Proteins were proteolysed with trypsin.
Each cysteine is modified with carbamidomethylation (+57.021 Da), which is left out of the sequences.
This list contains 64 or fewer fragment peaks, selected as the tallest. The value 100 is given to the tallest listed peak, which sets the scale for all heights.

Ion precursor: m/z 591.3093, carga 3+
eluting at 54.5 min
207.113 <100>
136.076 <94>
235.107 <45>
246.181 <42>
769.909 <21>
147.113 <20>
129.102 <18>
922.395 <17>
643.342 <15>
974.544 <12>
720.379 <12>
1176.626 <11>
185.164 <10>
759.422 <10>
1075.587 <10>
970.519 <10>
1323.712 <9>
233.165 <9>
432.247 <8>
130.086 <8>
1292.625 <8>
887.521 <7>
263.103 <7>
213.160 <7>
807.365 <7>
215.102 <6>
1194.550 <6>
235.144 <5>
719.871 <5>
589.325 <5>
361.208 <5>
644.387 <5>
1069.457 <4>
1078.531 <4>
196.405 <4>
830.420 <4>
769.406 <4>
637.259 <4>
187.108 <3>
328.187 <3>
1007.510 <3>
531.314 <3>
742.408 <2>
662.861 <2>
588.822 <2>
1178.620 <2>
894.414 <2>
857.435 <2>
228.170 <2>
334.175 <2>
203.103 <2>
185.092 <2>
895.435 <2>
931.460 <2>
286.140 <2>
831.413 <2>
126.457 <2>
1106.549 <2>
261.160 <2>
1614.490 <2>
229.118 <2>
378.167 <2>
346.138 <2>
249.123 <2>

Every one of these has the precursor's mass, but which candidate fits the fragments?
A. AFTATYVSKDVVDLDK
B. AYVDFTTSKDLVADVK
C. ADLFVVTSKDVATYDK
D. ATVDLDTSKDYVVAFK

B, i.e. AYVDFTTSKDLVADVK. How many b and y ions does each candidate match? 2 for A, 17 for B, 1 for C and 2 for D.

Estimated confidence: 0.99
Annotated peaks:
129.102  y1-H2O
130.086  y1-NH3
136.076  imm Y
147.113  y1
185.092  int TT-H2O
185.164  int LV-CO
187.108  int VD-CO
203.103  int TT
207.113  a2
213.160  int LV
215.102  int VD
228.170  y2-H2O
229.118  int DL
235.107  b2
246.181  y2
249.123  int FT
263.103  int DF
286.140  int VAD
328.187  int DLV
334.175  b3
361.208  y3
378.167  int YVD
432.247  y4
531.314  y5
588.822  y11^2
644.387  y6
719.871  y13^2
742.408  y7-NH3
759.422  y7
769.406  y14^2
887.521  y8
974.544  y9
1075.587  y10
1176.626  y11
1323.712  y12